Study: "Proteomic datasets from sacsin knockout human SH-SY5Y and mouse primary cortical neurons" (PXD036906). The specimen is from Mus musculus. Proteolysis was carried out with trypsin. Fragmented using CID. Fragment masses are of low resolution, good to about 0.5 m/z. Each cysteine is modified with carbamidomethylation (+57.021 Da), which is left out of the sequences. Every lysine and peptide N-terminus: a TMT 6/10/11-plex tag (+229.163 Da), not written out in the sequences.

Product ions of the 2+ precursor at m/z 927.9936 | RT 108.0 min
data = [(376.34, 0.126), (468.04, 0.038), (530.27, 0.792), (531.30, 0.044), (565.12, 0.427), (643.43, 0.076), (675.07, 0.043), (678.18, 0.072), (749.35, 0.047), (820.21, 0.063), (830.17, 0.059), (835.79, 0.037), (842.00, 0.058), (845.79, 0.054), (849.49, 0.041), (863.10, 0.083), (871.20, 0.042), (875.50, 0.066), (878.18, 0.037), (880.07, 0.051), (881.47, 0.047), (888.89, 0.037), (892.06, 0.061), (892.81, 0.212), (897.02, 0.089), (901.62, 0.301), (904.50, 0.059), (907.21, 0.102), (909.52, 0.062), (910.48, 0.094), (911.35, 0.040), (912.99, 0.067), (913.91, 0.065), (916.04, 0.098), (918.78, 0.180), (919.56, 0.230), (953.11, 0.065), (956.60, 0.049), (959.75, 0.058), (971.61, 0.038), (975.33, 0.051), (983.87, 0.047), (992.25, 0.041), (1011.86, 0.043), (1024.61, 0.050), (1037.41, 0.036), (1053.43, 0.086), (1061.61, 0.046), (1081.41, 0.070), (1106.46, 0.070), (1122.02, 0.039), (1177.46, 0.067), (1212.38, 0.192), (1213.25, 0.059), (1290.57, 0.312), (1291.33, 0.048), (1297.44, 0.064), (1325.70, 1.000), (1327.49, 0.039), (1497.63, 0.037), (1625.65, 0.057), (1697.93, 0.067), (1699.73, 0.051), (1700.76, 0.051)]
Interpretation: YGDLANW[Dioxidation]MIPGK
Reliability: 90%
Elemental formula: C79[13C]8H133N17[15N]2O23S
Theoretical neutral mass: 1853.9752 Da
Mass error: -1.3 ppm
Bond coverage: 8 of 11
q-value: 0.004
Protein: Succinyl-CoA:3-ketoacid coenzyme A transferase 1, mitochondrial (Oxct1, Q9D0K2)
Residues: 407-418
Protein's organism: Mus musculus
Annotation: b9 = 1325.70 | y3 = 530.27 | b3 = 565.12 | y9 = 1290.57 | b8 = 1212.38 | p-H2O^2 = 918.78 | y1 = 376.34 | a7 = 1053.43 | b6 = 863.10 | y4 = 643.43 | b4 = 678.18 | b7 = 1081.41 | y7 = 1106.46 | y8 = 1177.46 | b8+i = 1213.25 | y6-NH3 = 975.33 | b5 = 749.35 | y3+i = 531.30